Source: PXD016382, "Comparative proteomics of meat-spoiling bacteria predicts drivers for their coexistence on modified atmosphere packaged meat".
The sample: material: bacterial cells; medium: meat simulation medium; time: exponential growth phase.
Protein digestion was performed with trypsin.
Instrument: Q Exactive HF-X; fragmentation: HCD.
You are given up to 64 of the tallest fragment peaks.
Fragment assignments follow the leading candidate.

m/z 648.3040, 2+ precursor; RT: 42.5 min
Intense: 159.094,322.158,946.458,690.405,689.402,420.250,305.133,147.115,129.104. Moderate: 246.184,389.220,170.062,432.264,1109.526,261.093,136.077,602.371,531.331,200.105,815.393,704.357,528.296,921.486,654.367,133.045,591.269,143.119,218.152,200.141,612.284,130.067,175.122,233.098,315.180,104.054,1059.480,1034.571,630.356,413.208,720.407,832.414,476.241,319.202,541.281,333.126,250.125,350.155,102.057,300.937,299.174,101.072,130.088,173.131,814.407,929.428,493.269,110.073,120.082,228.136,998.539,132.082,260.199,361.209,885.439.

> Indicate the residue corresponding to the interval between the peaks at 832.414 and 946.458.
The two peaks differ by 114.044; this matches asparagine (N), residue mass 114.043.

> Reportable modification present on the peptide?
No, nothing to report.

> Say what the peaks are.
immonium Q 101.072; y1-H2O 129.104; y1-NH3 130.088; immonium Y 136.077; y1 147.115; immonium W 159.094; y2 246.184; a2 322.158; b2 350.155; y3 361.209; y4 476.241; y5 591.269; y6 704.357; y7-H2O 814.407; y7-NH3 815.393; y7 832.414; y8-NH3 929.428; y8 946.458; y9 1109.526

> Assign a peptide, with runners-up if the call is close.
WYNQLDDDVK, probability 90%

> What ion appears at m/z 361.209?
The peak at m/z 361.209 is the ion y3, which here means the last 3 residues (DVK), charge 1+.

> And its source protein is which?
ABC transporter ATP-binding protein (KII88_09640, A0AB35G289, Leuconostoc gelidum), residues 282 to 291; number of other genes with the same peptide: 2.